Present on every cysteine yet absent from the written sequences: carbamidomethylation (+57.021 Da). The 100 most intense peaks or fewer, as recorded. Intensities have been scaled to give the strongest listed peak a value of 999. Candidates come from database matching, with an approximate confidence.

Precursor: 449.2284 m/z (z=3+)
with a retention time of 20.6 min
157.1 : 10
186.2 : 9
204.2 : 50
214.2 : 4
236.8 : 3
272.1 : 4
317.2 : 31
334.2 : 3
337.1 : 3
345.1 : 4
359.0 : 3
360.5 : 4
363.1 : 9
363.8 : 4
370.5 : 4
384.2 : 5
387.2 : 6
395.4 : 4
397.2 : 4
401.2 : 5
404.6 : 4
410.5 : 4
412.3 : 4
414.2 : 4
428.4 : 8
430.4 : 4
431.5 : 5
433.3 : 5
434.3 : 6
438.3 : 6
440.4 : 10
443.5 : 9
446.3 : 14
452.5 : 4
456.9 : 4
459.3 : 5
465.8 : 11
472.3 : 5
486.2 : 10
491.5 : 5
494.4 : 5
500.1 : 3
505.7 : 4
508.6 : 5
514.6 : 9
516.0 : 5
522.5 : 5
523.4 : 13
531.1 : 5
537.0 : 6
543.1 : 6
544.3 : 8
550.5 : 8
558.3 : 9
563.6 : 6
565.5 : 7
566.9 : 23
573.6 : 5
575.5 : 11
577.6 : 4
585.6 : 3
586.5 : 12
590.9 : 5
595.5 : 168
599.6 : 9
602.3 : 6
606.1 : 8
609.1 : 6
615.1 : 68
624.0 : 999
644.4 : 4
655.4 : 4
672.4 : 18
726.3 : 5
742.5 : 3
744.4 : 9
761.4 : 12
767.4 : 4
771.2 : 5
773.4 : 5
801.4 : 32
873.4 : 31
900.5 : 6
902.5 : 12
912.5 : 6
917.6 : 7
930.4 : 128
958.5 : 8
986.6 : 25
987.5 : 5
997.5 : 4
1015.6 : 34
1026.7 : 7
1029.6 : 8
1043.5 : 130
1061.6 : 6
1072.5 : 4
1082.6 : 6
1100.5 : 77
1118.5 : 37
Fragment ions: y2 at 204.2, y3 at 317.2, y10(2+) at 566.9, y11(2+) at 595.5, y12(2+) at 624.0
Possible sequences:
- VGGSQRGEEELGK	99%
Molecular formula: C54H92N18O22
Calculated monoisotopic mass: 1344.6634 Da
Error: +0.0 ppm
Bond coverage: 5 of 12
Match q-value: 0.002

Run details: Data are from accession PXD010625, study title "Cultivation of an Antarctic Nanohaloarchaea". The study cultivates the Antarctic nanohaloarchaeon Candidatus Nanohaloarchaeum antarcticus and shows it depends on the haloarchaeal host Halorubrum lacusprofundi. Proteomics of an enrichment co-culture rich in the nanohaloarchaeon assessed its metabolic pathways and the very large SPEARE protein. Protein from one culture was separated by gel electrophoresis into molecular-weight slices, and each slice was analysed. Conditions of this sample: run type: fraction series; organism: Candidatus Nanohaloarchaeum antarcticus with Halorubrum lacusprofundi (enrichment co-culture); material: cells (whole cell protein extract); extract: SDS-PAGE gel slice, in-gel trypsin digest; fraction: gel slice below 52 kDa. The protease used was trypsin. Mass spectrometer used: Orbitrap Fusion Lumos. Low-resolution MS/MS; allow 0.5 m/z on fragment masses.